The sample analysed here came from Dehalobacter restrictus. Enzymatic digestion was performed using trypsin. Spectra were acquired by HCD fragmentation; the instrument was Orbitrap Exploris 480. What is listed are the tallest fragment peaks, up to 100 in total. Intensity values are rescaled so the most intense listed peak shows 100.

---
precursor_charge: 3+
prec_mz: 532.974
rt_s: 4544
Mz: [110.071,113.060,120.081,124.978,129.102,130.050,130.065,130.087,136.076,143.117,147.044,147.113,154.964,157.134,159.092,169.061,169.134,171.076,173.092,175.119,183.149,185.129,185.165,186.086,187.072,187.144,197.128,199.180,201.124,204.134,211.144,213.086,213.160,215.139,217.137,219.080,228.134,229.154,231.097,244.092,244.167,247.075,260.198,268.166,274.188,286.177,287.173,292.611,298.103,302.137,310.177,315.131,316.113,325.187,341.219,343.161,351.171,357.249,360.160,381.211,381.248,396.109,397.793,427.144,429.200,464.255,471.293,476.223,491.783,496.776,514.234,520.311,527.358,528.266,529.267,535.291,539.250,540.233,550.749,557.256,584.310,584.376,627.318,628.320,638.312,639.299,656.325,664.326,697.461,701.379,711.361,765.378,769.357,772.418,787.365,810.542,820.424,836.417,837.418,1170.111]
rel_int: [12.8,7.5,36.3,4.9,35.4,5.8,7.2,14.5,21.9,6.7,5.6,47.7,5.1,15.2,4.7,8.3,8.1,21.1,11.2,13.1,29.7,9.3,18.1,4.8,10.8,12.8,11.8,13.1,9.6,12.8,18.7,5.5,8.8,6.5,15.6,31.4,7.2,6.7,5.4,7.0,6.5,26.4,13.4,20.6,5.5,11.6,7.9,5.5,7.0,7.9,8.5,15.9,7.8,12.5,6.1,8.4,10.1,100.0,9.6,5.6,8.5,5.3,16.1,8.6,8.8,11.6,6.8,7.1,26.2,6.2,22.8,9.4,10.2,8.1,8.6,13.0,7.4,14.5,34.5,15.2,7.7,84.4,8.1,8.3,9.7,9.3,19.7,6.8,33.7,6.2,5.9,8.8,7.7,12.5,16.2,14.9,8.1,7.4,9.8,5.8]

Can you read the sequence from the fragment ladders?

Precursor (3+) at m/z 532.974: neutral mass 1595.900 Da.

y ions read from the C-terminal end; the starting point is water plus a proton (19.018):
y1 147.113: +128.095 = K
y2 260.198: +113.085 = L/I
y3 357.249: +97.051 = P
y5 527.358: +170.109 = a gap that fits A + V, or G + L/I (order open)
y6 584.376: +57.018 = G
y7 697.461: +113.085 = L/I
y8 810.542: +113.081 = L/I
The last y ion falls 786.37 short of MH+, which corresponds to a gap (residues unknown)

Reading from the N-terminal end, the b series starts at a proton (1.007):
b2 186.086: +185.079 = a gap that fits A + N, or G + Q (order open)
b3 315.131: +129.045 = E
b5 557.256: +242.125 = a gap that fits E + L/I, or K + N (order open)
b6 656.325: +99.069 = V
b7 787.365: +131.040 = M

Partial sequence: <185.079>E<242.125>VMLLG<170.109>PLK. L is written for L/I.

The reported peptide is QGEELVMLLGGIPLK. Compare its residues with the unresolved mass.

- QG: calculated 185.080, observed 185.079
- EL: calculated 242.127, observed 242.125
- GI: calculated 170.106, observed 170.109
Calculated mass 1595.896 Da; observed 1595.900 Da.

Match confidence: 0.99
Ions assigned:
* 129.102 = y1-H2O
* 130.087 = y1-NH3
* 147.113 = y1
* 169.061 = b2-NH3
* 186.086 = b2
* 228.134 = int LGG
* 260.198 = y2
* 268.166 = int GIP
* 298.103 = b3-NH3
* 315.131 = b3
* 316.113 = int GEE
* 325.187 = int GGIP
* 341.219 = int LLGG
* 357.249 = y3
* 381.248 = int GIPL
* 427.144 = b4-NH3
* 429.200 = int GEEL
* 471.293 = y9^2+
* 527.358 = y5
* 539.250 = b5-H2O
* 540.233 = b5-NH3
* 557.256 = b5
* 584.376 = y6
* 638.312 = b6-H2O
* 639.299 = b6-NH3
* 656.325 = b6
* 697.461 = y7
* 769.357 = b7-H2O
* 787.365 = b7
* 810.542 = y8
Apparently also in the isolation window: DMIATLLATEALM[Oxidation]GK, charge 3, m/z 531.95; its peaks: y2 204.134, b2 247.075, y3 351.171, b3 360.160, y4 464.255, y5 535.291, y7 765.378, y8 836.417